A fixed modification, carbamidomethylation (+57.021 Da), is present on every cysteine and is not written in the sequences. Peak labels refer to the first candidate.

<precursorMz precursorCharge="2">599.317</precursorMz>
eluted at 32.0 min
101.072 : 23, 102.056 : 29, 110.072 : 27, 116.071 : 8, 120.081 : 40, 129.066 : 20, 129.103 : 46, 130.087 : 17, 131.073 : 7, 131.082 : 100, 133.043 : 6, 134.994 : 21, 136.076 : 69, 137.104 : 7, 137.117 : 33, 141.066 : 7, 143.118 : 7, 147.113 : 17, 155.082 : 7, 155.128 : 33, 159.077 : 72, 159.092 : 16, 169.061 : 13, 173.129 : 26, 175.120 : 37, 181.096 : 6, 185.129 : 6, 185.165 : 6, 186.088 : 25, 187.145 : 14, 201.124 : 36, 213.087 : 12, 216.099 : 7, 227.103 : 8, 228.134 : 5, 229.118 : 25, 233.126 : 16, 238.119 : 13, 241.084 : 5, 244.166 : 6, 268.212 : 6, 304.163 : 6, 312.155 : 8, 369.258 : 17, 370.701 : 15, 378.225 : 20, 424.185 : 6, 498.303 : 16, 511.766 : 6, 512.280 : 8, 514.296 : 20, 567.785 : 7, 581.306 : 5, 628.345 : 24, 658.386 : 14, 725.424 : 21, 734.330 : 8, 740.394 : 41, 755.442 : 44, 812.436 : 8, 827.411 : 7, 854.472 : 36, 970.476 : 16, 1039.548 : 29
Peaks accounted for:
* 131.082 = a2+
* 159.077 = b2+
* 854.472 = y7+
* 137.117 = y1-H2O+
* 155.128 = y1+
* 102.056 = imm(E)
* 1039.548 = y9+
* 101.072 = imm(Q)
* 725.424 = y6+
* 369.258 = y3+
* 498.303 = y4+
* 141.066 = b2-H2O+
* 216.099 = b3+
* 511.766 = y9-NH3++
* 268.212 = y2+
Interpretation: SAGQENLETLK[Label:13C(6)15N(2)] (prob. 0.99)
Modifications: a heavy SILAC label on K11; Chemical formula: C43[13C]6H84N12[15N]2O20; Theoretical neutral mass: 1196.6128 Da; Bonds covered: 8 of 10; Protein: Nestin (NES, P48681); Neutral mass: 1196.619 Da; Order not shown by the fragments: S1-A2, N6-L7

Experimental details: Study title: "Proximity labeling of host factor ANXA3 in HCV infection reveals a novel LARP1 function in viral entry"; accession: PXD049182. Conditions of this sample: organism: Homo sapiens; hepatitis C virus; strain: Huh7.5; material: cell lysate streptavidin pull-down; extract: biotinylated proteins, streptavidin enrichment, in-gel trypsin digest. Peptides were produced with trypsin as the protease. Measured on Q Exactive (HCD).